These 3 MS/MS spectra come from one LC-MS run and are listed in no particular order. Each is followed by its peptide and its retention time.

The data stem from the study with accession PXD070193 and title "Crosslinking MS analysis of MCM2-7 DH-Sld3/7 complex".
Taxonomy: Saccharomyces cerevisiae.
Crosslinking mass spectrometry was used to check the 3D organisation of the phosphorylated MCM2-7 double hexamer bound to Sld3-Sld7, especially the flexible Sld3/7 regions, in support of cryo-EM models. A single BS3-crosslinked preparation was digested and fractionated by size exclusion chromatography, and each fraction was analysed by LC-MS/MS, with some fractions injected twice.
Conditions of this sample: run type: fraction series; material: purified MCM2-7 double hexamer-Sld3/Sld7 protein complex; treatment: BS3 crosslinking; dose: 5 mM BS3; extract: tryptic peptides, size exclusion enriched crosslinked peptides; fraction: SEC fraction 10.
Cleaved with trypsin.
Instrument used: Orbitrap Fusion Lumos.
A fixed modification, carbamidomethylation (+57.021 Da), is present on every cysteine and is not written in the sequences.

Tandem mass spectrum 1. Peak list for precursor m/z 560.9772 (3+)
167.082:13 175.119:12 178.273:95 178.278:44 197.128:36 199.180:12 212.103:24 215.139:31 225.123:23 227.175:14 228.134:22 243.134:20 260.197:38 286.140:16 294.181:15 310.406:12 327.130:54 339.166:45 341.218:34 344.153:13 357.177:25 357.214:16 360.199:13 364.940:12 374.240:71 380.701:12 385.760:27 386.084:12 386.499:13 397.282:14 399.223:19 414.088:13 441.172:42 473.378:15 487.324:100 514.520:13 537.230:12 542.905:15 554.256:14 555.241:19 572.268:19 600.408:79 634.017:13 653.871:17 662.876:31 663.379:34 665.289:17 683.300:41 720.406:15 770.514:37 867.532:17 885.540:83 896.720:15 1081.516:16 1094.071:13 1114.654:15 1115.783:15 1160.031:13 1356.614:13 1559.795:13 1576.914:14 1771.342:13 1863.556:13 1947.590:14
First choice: ELNPNDIDK(ac)LINLK
Certainty: fairly high
Next best: none close
Labelled peaks: {"y(2)": 260.197, "y(3)": 374.240, "y(4)": 487.324, "y(5)": 600.408, "y(6)": 770.514, "y(6)++": 385.760, "y(7)": 885.540, "y(11)++": 662.876, "b(2)": 243.134, "b(3)": 357.177, "b(6)": 683.300, "b(9)": 1081.516, "y(3)-NH3": 357.214, "y(7)-H2O": 867.532, "y(11)-H2O++": 653.871, "b(2)-H2O": 225.123, "b(3)-H2O": 339.166, "b(6)-H2O": 665.289, "a(2)": 215.139, "internal LI-CO": 199.180, "internal NP": 212.103, "internal LI": 227.175, "internal LN": 228.134, "internal DK(ac)": 286.140, "internal PND": 327.130, "internal LIN": 341.218, "internal K(ac)LI": 397.282, "internal IDK(ac)": 399.223, "internal NPND": 441.172, "internal PNDID": 555.241, "y(11)++ iso1": 663.379}
Recorded at 85.8 min

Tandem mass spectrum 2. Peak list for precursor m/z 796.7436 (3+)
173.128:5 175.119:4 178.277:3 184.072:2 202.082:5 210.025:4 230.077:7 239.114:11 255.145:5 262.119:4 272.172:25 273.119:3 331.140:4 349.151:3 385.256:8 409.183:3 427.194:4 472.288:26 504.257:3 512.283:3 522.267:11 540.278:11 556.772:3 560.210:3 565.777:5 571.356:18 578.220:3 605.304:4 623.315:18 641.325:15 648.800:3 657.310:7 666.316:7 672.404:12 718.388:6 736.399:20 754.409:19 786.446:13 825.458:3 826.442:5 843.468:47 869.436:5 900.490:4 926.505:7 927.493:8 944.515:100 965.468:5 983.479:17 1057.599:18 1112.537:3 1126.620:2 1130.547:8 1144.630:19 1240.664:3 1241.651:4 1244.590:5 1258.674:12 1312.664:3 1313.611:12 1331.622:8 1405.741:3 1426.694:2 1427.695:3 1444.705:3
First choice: HTTSITIN(deam)NFNSITGNTVSLPR
Certainty: fairly high
Next best: none close
Labelled peaks: {"y(1)": 175.119, "y(2)": 272.172, "y(3)": 385.256, "y(4)": 472.288, "y(5)": 571.356, "y(6)": 672.404, "y(7)": 786.446, "y(8)": 843.468, "y(9)": 944.515, "y(10)": 1057.599, "y(11)": 1144.630, "y(12)": 1258.674, "y(13)": 1405.741, "b(2)": 239.114, "b(4)": 427.194, "b(5)": 540.278, "b(6)": 641.325, "b(7)": 754.409, "b(8)": 869.436, "b(9)": 983.479, "b(10)": 1130.547, "b(10)++": 565.777, "b(11)": 1244.590, "b(12)": 1331.622, "b(12)++": 666.316, "b(13)": 1444.705, "y(2)-NH3": 255.145, "y(8)-H2O": 825.458, "y(8)-NH3": 826.442, "y(9)-H2O": 926.505, "y(9)-NH3": 927.493, "y(11)-H2O": 1126.620, "y(12)-H2O": 1240.664, "y(12)-NH3": 1241.651, "b(4)-H2O": 409.183, "b(5)-H2O": 522.267, "b(6)-H2O": 623.315, "b(7)-H2O": 736.399, "b(9)-H2O": 965.468, "b(10)-H2O": 1112.537, "b(10)-H2O++": 556.772, "b(12)-H2O": 1313.611, "b(12)-H2O++": 657.310, "b(13)-H2O": 1426.694, "a(5)": 512.283, "internal NS-H2O": 184.072, "internal NS": 202.082, "internal N(deam)N": 230.077, "internal NF": 262.119, "internal TGN": 273.119, "internal FNS-H2O": 331.140, "internal FNS": 349.151, "b(13)-H2O iso1": 1427.695}
Recorded at 65.4 min

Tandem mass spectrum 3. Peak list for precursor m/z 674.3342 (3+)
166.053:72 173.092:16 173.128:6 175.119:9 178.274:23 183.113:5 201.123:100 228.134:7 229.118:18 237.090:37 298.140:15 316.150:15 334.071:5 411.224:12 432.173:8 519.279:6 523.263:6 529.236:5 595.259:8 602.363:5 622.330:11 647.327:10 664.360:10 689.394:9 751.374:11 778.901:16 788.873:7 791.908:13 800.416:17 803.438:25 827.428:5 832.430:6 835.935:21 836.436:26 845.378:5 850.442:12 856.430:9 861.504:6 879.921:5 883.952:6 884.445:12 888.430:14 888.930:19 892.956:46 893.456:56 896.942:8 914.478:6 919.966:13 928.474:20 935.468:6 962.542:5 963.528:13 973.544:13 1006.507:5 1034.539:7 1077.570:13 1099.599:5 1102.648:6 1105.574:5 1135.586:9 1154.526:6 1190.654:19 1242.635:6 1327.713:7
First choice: DISIANHVINIHTGNANAM(ox)
Certainty: high
Next best: none close
Labelled peaks: {"y(1)": 166.053, "y(2)": 237.090, "y(17)++": 896.942, "b(2)": 229.118, "b(3)": 316.150, "b(7)": 751.374, "b(8)": 850.442, "b(9)": 963.528, "b(10)": 1077.570, "b(11)": 1190.654, "b(12)": 1327.713, "b(12)++": 664.360, "b(15)++": 800.416, "b(16)++": 835.935, "b(17)++": 892.956, "b(18)++": 928.474, "y(2)-CH4SO": 173.092, "y(6)-CH4SO": 529.236, "y(11)-NH3": 1154.526, "y(17)-NH3++": 888.430, "b(3)-H2O": 298.140, "b(4)-H2O": 411.224, "b(8)-H2O": 832.430, "b(15)-NH3++": 791.908, "b(16)-NH3++": 827.428, "b(17)-H2O++": 883.952, "b(17)-NH3++": 884.445, "b(18)-NH3++": 919.966, "a(2)": 201.123, "internal IN": 228.134, "b(16)++ iso1": 836.436, "y(17)-NH3++ iso1": 888.930, "b(17)++ iso1": 893.456}
Recorded at 54.7 min